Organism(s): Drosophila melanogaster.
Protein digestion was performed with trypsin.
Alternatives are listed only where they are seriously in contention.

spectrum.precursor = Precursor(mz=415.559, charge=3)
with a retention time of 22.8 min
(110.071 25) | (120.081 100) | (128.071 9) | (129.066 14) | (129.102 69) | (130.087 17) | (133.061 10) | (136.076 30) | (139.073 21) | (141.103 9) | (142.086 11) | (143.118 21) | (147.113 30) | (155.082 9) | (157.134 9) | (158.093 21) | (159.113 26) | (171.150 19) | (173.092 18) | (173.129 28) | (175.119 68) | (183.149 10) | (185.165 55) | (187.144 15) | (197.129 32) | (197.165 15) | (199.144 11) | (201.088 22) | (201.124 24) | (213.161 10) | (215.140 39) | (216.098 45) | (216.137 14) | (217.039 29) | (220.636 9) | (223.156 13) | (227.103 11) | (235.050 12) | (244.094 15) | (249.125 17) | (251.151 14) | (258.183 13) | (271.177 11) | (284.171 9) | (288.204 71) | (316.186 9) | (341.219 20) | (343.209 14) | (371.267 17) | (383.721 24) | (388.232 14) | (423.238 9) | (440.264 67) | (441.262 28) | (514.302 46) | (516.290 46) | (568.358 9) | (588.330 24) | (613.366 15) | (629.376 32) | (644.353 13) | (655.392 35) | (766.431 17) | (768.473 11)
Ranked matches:
* FEAEISKPPAR (99%)
Monoisotopic mass: 1243.6561 Da | Matched intensity: 24% | Cleavages seen: 6 of 10 | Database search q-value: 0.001 | Protein: RNA-binding protein 42 (Dmel\CG2931, Q9VND7) | Position in protein: 15-25 | Measured neutral mass: 1243.655 Da | Order not fixed by the main ion series: F1-E4, P9-A10
Matched peaks:
(110.071 25) "unknown" | (120.081 100) "F immonium" | (128.071 9) "unknown" | (129.066 14) "unknown" | (129.102 69) "unknown" | (130.087 17) "unknown" | (133.061 10) "unknown" | (136.076 30) "unknown" | (139.073 21) "unknown" | (141.103 9) "unknown" | (142.086 11) "unknown" | (143.118 21) "unknown" | (147.113 30) "unknown" | (155.082 9) "unknown" | (157.134 9) "unknown" | (158.093 21) "y1-NH3+" | (159.113 26) "unknown" | (171.150 19) "unknown" | (173.092 18) "unknown" | (173.129 28) "unknown" | (175.119 68) "y1+" | (183.149 10) "unknown" | (185.165 55) "unknown" | (187.144 15) "unknown" | (197.129 32) "unknown" | (197.165 15) "unknown" | (199.144 11) "unknown" | (201.088 22) "unknown" | (201.124 24) "unknown" | (213.161 10) "unknown" | (215.140 39) "unknown" | (216.098 45) "unknown" | (216.137 14) "unknown" | (217.039 29) "unknown" | (220.636 9) "y4++" | (223.156 13) "unknown" | (227.103 11) "unknown" | (235.050 12) "unknown" | (244.094 15) "unknown" | (249.125 17) "a2+" | (251.151 14) "unknown" | (258.183 13) "unknown" | (271.177 11) "unknown" | (284.171 9) "unknown" | (288.204 71) "unknown" | (316.186 9) "unknown" | (341.219 20) "unknown" | (343.209 14) "y3+" | (371.267 17) "unknown" | (383.721 24) "unknown" | (388.232 14) "unknown" | (423.238 9) "y4-NH3+" | (440.264 67) "y4+" | (441.262 28) "unknown" | (514.302 46) "unknown" | (516.290 46) "unknown" | (568.358 9) "y5+" | (588.330 24) "unknown" | (613.366 15) "unknown" | (629.376 32) "unknown" | (644.353 13) "unknown" | (655.392 35) "y6+" | (766.431 17) "unknown" | (768.473 11) "y7+"